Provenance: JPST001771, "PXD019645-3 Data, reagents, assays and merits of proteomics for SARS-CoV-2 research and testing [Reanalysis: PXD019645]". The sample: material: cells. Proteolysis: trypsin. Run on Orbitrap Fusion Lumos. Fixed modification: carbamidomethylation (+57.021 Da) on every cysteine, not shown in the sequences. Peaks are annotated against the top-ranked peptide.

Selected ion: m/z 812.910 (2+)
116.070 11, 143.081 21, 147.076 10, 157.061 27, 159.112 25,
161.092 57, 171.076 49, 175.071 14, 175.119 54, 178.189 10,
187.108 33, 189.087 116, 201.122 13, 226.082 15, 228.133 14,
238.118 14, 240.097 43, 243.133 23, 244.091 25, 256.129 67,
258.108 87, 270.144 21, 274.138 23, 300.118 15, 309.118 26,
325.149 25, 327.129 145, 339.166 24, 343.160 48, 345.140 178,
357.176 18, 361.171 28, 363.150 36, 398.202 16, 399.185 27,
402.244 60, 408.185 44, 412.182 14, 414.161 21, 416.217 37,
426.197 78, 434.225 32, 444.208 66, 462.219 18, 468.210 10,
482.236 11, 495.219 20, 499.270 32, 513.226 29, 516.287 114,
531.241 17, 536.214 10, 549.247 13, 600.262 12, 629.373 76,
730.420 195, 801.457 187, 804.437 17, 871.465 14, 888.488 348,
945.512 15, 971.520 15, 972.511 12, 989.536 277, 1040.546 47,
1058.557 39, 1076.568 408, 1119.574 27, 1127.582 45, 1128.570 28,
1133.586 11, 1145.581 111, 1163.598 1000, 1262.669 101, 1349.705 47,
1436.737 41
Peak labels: 175.119 is y1 +R; 402.244 is y4 +GGL; 516.287 is y5 +N; 629.373 is y6 +I; 730.420 is y7 +T; 801.457 is y8 +A; 888.488 is y9 +S; 989.536 is y10 +T; 1076.568 is y11 +S; 1163.598 is y12 +S; 1262.669 is y13 +V; 1349.705 is y14 +S; 1436.737 is y15 +S; 189.087 is b2 +TS; 363.150 is b4 +SS; 462.219 is b5 +V; 549.247 is b6 +S; 871.465 is y9-NH3; 971.520 is y10-H2O; 972.511 is y10-NH3; 1058.557 is y11-H2O; 1145.581 is y12-H2O; 171.076 is b2-H2O; 258.108 is b3-H2O; 345.140 is b4-H2O; 444.208 is b5-H2O; 531.241 is b6-H2O; 161.092 is a2; 434.225 is a5; 147.076 is internal-SS-CO; 157.061 is internal-SS-H2O; 159.112 is internal-SV-CO; 175.071 is internal-SS; 187.108 is internal-SV; 228.133 is internal-IN; 256.129 is internal-SSV-H2O; 274.138 is internal-SSV; 361.171 is internal-SSSV
Leading candidate: TSSSVSSTSATINGGLR
Conf.: secure, 99%
Modified residues: none | Share of listed intensity explained: 79% | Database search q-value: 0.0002 | Neutral mass: 1623.805 Da | Residues the ladder does not order: T1-S2, G14-L16